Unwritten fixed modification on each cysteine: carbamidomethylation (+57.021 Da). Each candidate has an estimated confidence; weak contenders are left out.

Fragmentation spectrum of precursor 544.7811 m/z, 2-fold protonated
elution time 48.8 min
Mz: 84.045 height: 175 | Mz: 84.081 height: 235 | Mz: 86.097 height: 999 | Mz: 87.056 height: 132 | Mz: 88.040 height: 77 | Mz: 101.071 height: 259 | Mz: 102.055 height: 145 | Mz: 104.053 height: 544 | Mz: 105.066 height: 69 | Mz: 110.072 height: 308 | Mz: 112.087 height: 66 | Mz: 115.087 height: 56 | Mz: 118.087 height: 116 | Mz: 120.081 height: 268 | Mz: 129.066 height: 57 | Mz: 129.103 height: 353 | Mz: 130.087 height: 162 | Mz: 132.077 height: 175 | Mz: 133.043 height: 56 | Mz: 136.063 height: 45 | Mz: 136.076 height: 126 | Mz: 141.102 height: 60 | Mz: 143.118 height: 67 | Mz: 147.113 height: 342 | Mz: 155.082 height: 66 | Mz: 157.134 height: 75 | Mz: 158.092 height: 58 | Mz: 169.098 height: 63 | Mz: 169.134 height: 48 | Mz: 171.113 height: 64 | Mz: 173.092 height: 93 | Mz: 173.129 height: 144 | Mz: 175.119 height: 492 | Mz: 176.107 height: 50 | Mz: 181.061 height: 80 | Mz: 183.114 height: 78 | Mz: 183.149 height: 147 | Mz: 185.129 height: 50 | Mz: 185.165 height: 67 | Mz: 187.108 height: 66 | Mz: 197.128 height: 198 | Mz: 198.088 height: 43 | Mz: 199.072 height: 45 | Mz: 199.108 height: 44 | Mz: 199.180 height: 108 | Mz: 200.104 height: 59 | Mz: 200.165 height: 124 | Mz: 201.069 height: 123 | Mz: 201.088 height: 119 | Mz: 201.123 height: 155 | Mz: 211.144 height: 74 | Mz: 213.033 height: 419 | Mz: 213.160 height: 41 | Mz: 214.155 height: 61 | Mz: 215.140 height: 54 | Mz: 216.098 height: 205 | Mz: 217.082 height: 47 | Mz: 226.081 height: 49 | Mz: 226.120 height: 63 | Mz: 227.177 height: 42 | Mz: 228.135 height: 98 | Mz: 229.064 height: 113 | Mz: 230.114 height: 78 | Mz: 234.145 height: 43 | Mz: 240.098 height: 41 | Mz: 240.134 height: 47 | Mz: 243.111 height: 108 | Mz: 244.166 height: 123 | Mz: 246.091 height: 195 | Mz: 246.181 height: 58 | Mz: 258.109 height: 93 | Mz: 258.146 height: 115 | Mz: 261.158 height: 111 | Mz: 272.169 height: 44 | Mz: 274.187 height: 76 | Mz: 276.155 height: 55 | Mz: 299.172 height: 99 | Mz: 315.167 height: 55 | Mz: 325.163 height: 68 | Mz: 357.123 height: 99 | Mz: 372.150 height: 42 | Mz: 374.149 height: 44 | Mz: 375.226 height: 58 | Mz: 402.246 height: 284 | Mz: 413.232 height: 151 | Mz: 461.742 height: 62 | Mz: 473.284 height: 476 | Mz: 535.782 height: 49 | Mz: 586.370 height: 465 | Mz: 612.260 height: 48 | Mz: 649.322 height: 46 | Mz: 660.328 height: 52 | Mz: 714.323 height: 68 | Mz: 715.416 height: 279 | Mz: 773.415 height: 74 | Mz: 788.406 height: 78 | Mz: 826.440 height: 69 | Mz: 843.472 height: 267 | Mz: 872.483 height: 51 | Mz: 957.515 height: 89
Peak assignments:
imm. E-H2O 84.045
imm. L/I 86.097
imm. N 87.056
imm. Q 101.071
imm. E 102.055
imm. M 104.053
imm. R-NH3 112.087
y1-NH3+ 158.092
y1+ 175.119
int. AGA 200.104
int. GAV 228.135
b2-NH3+ 229.064
b2+ 246.091
y2+ 274.187
int. AGAV 299.172
b3-NH3+ 357.123
int. NQE 372.150
b3+ 374.149
y4+ 402.246
y8-H2O++ 413.232
y5+ 473.284
y6+ 586.370
y7+ 715.416
y8-NH3+ 826.440
y8+ 843.472
y9+ 957.515
Peptide call: MNQELAGAVR (99%)
PTMs: none; Formula: C44H77N15O15S; Share of listed intensity explained: 44%; Backbone bonds with an ion: 8 of 9; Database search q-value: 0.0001; Protein match: Thymosin beta (tth-1, O17389); Precursor neutral mass: 1087.548 Da; Stretches of unproven order: G7-A8

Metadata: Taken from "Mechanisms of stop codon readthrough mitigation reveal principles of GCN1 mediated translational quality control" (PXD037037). Species listed for the study: Caenorhabditis elegans and Homo sapiens. The peptides result from digestion with trypsin. Acquisition details: instrument Q Exactive HF, fragmentation HCD.